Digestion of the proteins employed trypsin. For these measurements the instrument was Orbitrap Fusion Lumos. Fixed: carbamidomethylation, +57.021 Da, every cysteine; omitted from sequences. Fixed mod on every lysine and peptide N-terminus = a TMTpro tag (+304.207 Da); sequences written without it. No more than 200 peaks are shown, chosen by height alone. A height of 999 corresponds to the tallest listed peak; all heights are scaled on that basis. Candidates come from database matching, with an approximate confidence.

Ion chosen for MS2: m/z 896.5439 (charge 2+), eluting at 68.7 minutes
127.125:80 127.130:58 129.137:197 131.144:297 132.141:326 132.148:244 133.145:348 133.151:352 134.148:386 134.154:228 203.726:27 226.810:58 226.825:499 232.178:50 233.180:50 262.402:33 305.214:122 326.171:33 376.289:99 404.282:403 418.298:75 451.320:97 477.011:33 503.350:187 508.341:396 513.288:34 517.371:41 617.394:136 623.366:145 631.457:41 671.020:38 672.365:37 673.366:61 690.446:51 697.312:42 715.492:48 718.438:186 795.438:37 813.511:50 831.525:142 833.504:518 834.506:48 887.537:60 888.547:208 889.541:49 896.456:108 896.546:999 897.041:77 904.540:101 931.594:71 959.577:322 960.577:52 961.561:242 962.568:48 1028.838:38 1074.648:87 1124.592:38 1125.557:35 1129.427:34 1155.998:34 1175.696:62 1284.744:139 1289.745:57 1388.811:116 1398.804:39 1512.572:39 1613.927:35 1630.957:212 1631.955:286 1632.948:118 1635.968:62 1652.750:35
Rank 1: VVNTLGAPIDGK
Match confidence: very strong
Calculated monoisotopic mass: 1791.0751 Da
Intensity explained: 77%
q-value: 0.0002
Order not shown by the fragments: P8-I9
Peak identities: y1 +K 451.320 | y2 +G 508.341 | y3 +D 623.366 | y5 +PI 833.504 | y6 +A 904.540 | y7 +G 961.561 | y8 +L 1074.648 | y9 +T 1175.696 | y10 +N 1289.745 | y11 +V 1388.811 | b1 +V 404.282 | b2 +V 503.350 | b3 +N 617.394 | b4 +T 718.438 | b5 +L 831.525 | b6 +G 888.547 | b7 +A 959.577 | b10 +PID 1284.744 | b5-18 813.511 | a1 376.289 | a4 690.446 | a7 931.594 | precursor-18^2+ 887.537 | precursor^2+ 896.546 | int. PID 326.171 | intact tag 305.214 | reporter 127.125 | reporter 127.130 | reporter 129.137 | reporter 131.144 | reporter 132.141 | reporter 132.148 | reporter 133.145 | reporter 133.151 | reporter 134.148 | reporter 134.154 | y5 isotope 834.506 | precursor^2+ isotope 897.041 | b7 isotope 960.577 | y7 isotope 962.568